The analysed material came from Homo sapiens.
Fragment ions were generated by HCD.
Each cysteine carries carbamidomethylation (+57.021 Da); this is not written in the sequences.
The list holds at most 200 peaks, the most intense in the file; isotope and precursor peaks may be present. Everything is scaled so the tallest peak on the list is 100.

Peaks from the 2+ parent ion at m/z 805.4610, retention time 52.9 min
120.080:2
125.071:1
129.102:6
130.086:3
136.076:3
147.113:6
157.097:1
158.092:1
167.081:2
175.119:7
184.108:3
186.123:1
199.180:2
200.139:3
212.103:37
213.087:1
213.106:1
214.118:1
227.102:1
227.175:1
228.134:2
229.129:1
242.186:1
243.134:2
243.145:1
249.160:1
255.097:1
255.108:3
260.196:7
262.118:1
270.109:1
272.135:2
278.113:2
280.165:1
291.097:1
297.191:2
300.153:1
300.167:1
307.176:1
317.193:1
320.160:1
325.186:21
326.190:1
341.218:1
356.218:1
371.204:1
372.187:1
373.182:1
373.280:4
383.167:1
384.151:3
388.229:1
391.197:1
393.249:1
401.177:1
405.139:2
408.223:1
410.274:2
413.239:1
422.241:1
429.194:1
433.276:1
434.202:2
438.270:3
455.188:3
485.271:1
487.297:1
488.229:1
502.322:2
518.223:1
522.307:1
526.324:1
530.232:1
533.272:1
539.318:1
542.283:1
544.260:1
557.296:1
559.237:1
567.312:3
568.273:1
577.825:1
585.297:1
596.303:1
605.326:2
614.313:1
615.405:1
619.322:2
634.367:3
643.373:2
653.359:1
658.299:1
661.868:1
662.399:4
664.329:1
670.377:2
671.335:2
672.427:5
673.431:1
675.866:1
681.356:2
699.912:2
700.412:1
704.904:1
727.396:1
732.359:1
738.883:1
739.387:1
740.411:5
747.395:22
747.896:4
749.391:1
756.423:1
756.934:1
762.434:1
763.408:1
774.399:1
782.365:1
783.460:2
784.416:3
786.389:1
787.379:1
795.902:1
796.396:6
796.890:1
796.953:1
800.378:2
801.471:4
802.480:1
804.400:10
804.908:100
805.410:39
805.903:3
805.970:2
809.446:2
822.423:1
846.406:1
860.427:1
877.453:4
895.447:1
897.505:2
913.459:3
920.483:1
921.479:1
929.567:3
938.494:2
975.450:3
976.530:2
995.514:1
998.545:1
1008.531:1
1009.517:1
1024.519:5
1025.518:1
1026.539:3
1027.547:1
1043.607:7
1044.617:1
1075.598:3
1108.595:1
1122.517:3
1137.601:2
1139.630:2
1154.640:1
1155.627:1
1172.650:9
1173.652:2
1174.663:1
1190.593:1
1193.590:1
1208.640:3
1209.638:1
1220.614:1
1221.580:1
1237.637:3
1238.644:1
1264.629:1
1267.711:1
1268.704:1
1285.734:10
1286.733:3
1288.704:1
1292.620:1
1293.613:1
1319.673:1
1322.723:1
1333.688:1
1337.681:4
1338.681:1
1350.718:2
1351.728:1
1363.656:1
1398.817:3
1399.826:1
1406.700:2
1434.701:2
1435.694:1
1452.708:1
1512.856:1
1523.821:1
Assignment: PNILENKEGLELLK, probability 99%
Calculated mass: 1608.9087 Da | Precursor error: -0.8 ppm | Intensity explained: 38% | From protein: Alpha-enolase (ENO1, P06733) | Residues: 215-228
Labelled peaks: [(147.113, "y1"), (260.196, "y2"), (373.280, "y3"), (502.322, "y4"), (615.405, "y5"), (672.427, "y6"), (801.471, "y7"), (929.567, "y8"), (1043.607, "y9"), (522.307, "y9 2+"), (1172.650, "y10"), (1285.734, "y11"), (643.373, "y11 2+"), (1398.817, "y12"), (699.912, "y12 2+"), (1512.856, "y13"), (756.934, "y13 2+"), (212.103, "b2"), (325.186, "b3"), (438.270, "b4"), (567.312, "b5"), (681.356, "b6"), (809.446, "b7"), (938.494, "b8"), (995.514, "b9"), (1108.595, "b10"), (1237.637, "b11"), (619.322, "b11 2+"), (1350.718, "b12"), (675.866, "b12 2+"), (129.102, "y1-H2O"), (130.086, "y1-NH3"), (242.186, "y2-H2O"), (783.460, "y7-H2O"), (1154.640, "y10-H2O"), (1155.627, "y10-NH3"), (577.825, "y10-H2O 2+"), (634.367, "y11-H2O 2+"), (307.176, "b3-H2O"), (664.329, "b6-NH3"), (920.483, "b8-H2O"), (1220.614, "b11-NH3"), (1333.688, "b12-NH3"), (184.108, "a2"), (297.191, "a3"), (410.274, "a4"), (539.318, "a5"), (653.359, "a6"), (1209.638, "a11"), (1322.723, "a12"), (796.953, "parent-NH3 2+"), (199.180, "IL-CO internal"), (200.139, "NI-CO internal"), (227.175, "IL internal"), (228.134, "NI internal"), (243.134, "LE internal"), (243.145, "NK internal"), (300.153, "EGL internal"), (341.218, "NIL internal"), (356.218, "ILE internal"), (372.187, "ENK internal"), (413.239, "GLEL internal"), (429.194, "EGLE internal"), (485.271, "LENK internal"), (213.106, "b2 isotope"), (326.190, "b3 isotope"), (673.431, "y6 isotope"), (700.412, "y12 2+ isotope"), (802.480, "y7 isotope"), (921.479, "b8-H2O isotope"), (1044.617, "y9 isotope"), (1173.652, "y10 isotope"), (1174.663, "y10 2nd isotope"), (1238.644, "b11 isotope"), (1286.733, "y11 isotope"), (1351.728, "b12 isotope"), (1399.826, "y12 isotope")]
Likely co-fragmented peptide: DREALFNEFVAAAR, 2+, precursor 804.91. Ions: y1 175.119, b2 272.135, y3 317.193, y4 388.229, b3 401.177, y5 487.297, b5 585.297, y7 763.408, b7 846.406, y8 877.453, b8 975.450, y9 1024.519, b9 1122.517, y10 1137.601, y11 1208.640, b10 1221.580, b11 1292.620, y12 1337.681, b12 1363.656, b13 1434.701